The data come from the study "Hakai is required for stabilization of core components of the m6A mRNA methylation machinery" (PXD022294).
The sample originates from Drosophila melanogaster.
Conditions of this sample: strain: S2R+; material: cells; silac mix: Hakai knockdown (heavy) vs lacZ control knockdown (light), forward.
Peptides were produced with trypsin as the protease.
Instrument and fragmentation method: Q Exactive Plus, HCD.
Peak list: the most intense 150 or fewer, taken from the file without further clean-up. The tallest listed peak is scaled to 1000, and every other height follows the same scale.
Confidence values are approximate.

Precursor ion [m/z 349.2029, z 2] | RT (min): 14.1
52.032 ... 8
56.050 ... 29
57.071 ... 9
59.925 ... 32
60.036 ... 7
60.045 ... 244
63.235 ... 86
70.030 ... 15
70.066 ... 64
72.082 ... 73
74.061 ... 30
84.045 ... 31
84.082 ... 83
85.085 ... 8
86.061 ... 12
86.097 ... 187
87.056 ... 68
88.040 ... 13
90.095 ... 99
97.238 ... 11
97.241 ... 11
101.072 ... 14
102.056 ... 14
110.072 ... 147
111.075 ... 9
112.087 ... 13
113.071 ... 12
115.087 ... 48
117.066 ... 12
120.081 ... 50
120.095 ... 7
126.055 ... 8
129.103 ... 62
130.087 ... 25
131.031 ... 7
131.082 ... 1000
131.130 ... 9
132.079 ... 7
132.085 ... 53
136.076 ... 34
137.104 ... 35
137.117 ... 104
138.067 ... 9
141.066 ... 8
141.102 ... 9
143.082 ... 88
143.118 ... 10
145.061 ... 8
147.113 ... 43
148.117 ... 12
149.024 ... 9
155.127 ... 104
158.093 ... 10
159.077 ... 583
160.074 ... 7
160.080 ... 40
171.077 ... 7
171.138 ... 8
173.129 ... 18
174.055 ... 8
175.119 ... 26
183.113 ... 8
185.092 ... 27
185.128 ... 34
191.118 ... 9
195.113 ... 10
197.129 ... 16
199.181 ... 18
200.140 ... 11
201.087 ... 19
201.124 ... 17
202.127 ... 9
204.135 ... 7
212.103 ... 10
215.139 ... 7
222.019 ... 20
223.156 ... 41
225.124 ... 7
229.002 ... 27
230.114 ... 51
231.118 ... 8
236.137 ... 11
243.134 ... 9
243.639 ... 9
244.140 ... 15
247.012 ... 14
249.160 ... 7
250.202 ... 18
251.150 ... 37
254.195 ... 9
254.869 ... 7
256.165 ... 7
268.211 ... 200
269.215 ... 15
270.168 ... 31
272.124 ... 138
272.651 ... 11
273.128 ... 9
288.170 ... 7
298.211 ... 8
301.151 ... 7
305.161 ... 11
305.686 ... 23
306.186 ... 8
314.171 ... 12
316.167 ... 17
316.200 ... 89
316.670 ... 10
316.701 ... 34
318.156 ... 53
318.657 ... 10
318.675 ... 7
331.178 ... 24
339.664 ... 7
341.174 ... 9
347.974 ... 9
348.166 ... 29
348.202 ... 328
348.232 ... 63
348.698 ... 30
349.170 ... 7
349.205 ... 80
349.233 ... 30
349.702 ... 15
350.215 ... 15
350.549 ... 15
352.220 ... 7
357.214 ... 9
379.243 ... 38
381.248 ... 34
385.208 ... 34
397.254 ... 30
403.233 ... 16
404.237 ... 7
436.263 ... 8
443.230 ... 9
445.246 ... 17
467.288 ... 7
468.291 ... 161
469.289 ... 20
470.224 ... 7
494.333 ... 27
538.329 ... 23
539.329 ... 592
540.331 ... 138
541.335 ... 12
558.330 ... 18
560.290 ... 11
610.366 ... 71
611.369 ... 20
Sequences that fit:
1. SAAAELK[Label:13C(6)15N(2)] (prob. 0.99)
Modifications: a heavy SILAC label on K7 | Theoretical neutral mass: 696.3898 Da | Mass error: +2.1 ppm | Observed mass: 696.391 Da
Fragment assignments:
131.08 a(2)
539.33 y(5)
159.08 b(2)
60.05 a(1)
268.21 y(2)
86.10 immonium L/I
468.29 y(4)
540.33 y(5) iso1
272.12 internal AAE
155.13 y(1)
137.12 y(1)-H2O
143.08 internal AA
349.21 parent 2+
610.37 y(6)
132.09 a(2) iso1
230.11 b(3)
115.09 internal AA-CO
160.08 b(2) iso1
379.24 y(3)-H2O
385.21 internal AAEL
270.17 y(5) 2+
84.05 immonium E-H2O
397.25 y(3)
305.69 y(6) 2+
611.37 y(6) iso1
201.09 internal AE
250.20 y(2)-H2O
269.22 y(2) iso1
102.06 immonium E
314.17 internal AEL
541.34 y(5) iso2
212.10 b(3)-H2O
243.13 internal EL
273.13 internal AAE iso1
141.07 b(2)-H2O
306.19 y(6) 2+ iso1
231.12 b(3) iso1
215.14 internal EL-CO
225.12 internal EL-H2O
301.15 b(4)